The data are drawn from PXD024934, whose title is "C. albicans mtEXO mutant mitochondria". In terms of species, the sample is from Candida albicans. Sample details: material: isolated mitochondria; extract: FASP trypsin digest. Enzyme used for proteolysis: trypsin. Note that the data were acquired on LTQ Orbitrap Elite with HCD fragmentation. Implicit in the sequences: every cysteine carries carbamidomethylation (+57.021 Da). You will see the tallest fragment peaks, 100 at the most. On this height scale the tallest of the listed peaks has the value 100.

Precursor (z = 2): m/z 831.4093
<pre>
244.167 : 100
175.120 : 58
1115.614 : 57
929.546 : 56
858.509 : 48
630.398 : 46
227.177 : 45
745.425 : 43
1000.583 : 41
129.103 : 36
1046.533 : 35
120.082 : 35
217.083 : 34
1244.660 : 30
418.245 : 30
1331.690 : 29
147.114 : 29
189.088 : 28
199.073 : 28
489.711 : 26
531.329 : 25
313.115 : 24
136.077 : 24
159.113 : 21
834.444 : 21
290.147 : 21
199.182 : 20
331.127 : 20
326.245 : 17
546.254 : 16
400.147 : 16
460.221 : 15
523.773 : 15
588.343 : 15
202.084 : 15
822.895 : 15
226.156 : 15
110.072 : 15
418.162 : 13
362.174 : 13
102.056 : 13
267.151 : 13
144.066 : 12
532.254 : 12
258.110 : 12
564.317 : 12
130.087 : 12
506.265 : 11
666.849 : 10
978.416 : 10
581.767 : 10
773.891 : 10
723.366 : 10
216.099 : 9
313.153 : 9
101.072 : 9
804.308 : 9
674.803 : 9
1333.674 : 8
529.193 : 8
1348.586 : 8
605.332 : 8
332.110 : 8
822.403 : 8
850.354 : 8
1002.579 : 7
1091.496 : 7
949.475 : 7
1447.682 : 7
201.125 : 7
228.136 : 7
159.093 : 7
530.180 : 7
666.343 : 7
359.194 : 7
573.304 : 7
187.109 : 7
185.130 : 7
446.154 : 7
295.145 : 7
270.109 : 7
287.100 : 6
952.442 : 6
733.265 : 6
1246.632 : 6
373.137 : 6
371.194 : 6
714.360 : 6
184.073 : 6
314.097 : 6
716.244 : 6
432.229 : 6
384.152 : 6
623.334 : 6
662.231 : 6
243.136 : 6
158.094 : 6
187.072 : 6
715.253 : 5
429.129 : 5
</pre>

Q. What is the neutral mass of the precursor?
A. 1660.804 Da, i.e. (m/z − 1.00728) × 2.

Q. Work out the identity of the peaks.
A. 102.056 imm. E; 158.094 y1-NH3; 175.120 y1; 184.073 internal-NS-H2O; 185.130 internal-AL; 187.072 internal-DA; 189.088 a2; 199.073 b2-H2O; 202.084 internal-NS; 216.099 internal-TN; 217.083 b2; 258.110 internal-DAA; 290.147 y2; 313.115 b3-H2O; 314.097 b3-NH3; 331.127 b3; 332.110 internal-SED; 371.194 internal-DAAL; 400.147 b4-H2O; 418.162 b4; 418.245 y3; 446.154 internal-NSED; 529.193 b5-H2O; 530.180 b5-NH3; 531.329 y4; 630.398 y5; 662.231 b6; 666.343 y12 2+; 666.849 y12 2+ iso1; 714.360 y13-H2O 2+; 715.253 b7-H2O; 716.244 b7-NH3; 723.366 y13 2+; 733.265 b7; 745.425 y6; 773.891 y14 2+; 804.308 b8; 822.403 prec-H2O 2+; 822.895 prec-NH3 2+; 858.509 y7; 929.546 y8; 1000.583 y9; 1115.614 y10; 1244.660 y11; 1331.690 y12

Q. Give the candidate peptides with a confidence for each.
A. {"DTNSEDAALDVIKDR": "confident"}

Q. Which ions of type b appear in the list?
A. b2, b3, b4, b6, b7 and b8.

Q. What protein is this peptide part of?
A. Lon protease homolog, mitochondrial (PIM1, Q5A6N1), residues 233 to 247.

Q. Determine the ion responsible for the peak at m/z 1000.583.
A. m/z 1000.583 is assigned as y9, that is, the last 9 residues (AALDVIKDR), charge 1+.

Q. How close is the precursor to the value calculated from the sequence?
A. Theoretical m/z 831.4025; mass error +8.2 ppm.